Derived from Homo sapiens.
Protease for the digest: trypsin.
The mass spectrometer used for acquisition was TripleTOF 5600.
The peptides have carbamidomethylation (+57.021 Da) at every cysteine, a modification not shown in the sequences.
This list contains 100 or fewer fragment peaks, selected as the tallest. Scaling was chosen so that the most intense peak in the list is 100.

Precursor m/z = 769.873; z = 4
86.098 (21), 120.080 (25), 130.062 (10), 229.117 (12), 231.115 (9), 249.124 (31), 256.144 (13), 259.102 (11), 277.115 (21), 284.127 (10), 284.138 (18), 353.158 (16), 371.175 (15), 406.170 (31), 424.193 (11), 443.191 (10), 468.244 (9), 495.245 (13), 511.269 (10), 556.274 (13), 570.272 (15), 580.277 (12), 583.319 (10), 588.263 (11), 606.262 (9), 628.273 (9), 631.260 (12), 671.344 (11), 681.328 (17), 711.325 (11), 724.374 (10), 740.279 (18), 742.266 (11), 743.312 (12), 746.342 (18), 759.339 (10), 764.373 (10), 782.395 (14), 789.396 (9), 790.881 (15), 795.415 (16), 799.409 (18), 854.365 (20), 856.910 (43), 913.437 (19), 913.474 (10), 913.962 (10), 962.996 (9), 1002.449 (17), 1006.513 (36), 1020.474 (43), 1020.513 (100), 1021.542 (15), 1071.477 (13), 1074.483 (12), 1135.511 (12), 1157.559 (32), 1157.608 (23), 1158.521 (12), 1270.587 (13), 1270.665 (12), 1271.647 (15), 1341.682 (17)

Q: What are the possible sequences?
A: EFFVTSAPWSVIDQQAIHPELNGATYR
Probability: 99%
Alternative assignments: -

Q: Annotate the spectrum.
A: 681.33 -> y6+ | 1020.51 -> y9+ | 1157.56 -> y10+ | 1270.67 -> y11+ | 1341.68 -> y12+ | 671.34 -> y12++ | 799.41 -> y14++ | 856.91 -> y15++ | 913.47 -> y16++ | 963.00 -> y17++ | 1006.51 -> y18++ | 789.40 -> y21+++ | 277.12 -> b2+ | 424.19 -> b3+ | 711.33 -> b6+ | 570.27 -> y10-H2O++ | 790.88 -> y14-NH3++ | 259.10 -> b2-H2O+ | 406.17 -> b3-H2O+ | 764.37 -> b7-H2O+ | 1020.47 -> b18-NH3++ | 249.12 -> a2+ | 229.12 -> int(ID) | 256.14 -> int(PW-CO) | 284.14 -> int(PW) | 583.32 -> int(PWSVI) | 86.10 -> imm. L/I | 120.08 -> imm. F

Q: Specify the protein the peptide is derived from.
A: C-terminal-binding protein 2 (CTBP2, P56545), residues 360 to 386.

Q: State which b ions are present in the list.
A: b2, b3 and b6.